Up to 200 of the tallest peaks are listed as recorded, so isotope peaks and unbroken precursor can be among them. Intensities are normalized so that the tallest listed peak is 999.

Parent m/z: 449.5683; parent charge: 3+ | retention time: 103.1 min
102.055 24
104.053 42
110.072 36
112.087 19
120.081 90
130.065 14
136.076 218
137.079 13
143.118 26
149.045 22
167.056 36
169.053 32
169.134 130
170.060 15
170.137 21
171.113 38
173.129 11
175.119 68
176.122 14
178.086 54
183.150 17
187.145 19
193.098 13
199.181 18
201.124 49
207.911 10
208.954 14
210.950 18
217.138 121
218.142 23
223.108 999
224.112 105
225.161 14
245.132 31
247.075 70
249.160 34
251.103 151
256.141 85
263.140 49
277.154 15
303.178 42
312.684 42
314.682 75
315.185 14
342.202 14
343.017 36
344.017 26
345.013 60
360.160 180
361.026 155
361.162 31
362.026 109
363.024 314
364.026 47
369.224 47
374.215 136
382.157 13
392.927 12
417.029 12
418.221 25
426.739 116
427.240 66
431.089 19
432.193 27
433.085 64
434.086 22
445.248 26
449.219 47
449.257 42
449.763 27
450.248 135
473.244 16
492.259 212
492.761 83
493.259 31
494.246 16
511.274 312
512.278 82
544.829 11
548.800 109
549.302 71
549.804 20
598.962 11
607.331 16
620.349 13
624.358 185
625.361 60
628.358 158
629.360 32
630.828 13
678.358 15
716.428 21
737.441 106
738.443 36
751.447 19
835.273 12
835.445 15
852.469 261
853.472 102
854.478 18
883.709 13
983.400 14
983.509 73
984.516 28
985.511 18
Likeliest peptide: SYLMDLLHAQR
Confidence: 99%
Formula: C59H95N17O17S; Calculated mass: 1345.6813 Da; Error: +1.3 ppm; Bond coverage: 9 of 10; Neutral mass: 1345.683 Da; Residues the ladder does not order: S1-Y2
Peak identities: y(1) at 175.119 | y(2) at 303.178 | y(3) at 374.215 | y(4) at 511.274 | y(4) 2+ at 256.141 | y(5) at 624.358 | y(5) 2+ at 312.684 | y(6) at 737.441 | y(6) 2+ at 369.224 | y(7) at 852.469 | y(7) 2+ at 426.739 | y(8) at 983.509 | y(8) 2+ at 492.259 | y(9) 2+ at 548.800 | b(2) at 251.103 | y(4)-NH3 at 494.246 | y(5)-NH3 at 607.331 | y(7)-NH3 at 835.445 | y(7)-NH3 2+ at 418.221 | a(2) at 223.108 | LM-CO internal at 217.138 | LM internal at 245.132 | MD internal at 247.075 | YL-CO internal at 249.160 | YL internal at 277.154 | DLL internal at 342.202 | LMD internal at 360.160 | LHAQ internal at 450.248 | LMDL internal at 473.244 | Imm-M at 104.053 | Imm-H at 110.072 | Imm-R-NH3 at 112.087 | Imm-Y at 136.076 | Imm-Y isotope at 137.079 | y(1) isotope at 176.122 | LM-CO internal isotope at 218.142 | a(2) isotope at 224.112 | LMD internal isotope at 361.162 | y(7) 2+ isotope at 427.240 | y(8) 2+ isotope at 492.761 | y(8) 2+ 2nd isotope at 493.259 | y(4) isotope at 512.278 | y(9) 2+ isotope at 549.302 | y(9) 2+ 2nd isotope at 549.804 | y(5) isotope at 625.361 | y(6) isotope at 738.443 | y(7) isotope at 853.472 | y(7) 2nd isotope at 854.478 | y(8) isotope at 984.516 | y(8) 2nd isotope at 985.511

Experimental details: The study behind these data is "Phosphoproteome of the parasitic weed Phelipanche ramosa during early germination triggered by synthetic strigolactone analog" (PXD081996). The study examines protein phosphorylation changes in conditioned seeds of the root parasitic weed branched broomrape during early germination induced by the synthetic strigolactone analog rac-GR24. Conditioned seeds were treated with GR24 or water for 30 min and 6 h, and peptides before and after phosphopeptide enrichment were profiled. Only one run is deposited here. Recorded for this sample: organism: Phelipanche ramosa; material: seeds. Digestion: trypsin. Recorded with HCD fragmentation (instrument: Orbitrap Exploris 240).